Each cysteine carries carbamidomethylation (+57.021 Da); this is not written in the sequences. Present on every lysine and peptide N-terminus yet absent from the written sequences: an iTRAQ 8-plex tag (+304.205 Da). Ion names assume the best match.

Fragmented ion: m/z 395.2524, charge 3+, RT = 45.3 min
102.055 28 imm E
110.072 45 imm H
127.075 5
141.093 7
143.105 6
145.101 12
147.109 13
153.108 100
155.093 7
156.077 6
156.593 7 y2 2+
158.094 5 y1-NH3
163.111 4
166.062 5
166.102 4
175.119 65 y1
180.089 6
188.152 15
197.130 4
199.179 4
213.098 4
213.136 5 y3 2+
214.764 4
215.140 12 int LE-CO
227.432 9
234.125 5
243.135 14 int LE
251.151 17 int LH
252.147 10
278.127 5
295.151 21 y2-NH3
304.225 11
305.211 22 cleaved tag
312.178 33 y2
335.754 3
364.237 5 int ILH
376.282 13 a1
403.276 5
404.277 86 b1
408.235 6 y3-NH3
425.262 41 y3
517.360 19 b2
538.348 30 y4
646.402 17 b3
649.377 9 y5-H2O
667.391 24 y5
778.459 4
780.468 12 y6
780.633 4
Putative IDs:
1. VLEILHR (confidence 50%)
2. VLEIIHR (confidence 50%)

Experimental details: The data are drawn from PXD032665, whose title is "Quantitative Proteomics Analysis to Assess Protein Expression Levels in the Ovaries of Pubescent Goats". Species sampled: Capra hircus. Experimental condition: strain: Anhui white goat; material: ovary; itraq mix: prepubertal and pubertal ovaries. The enzyme used for digestion was trypsin. The experiment used Q Exactive HF as its mass spectrometer.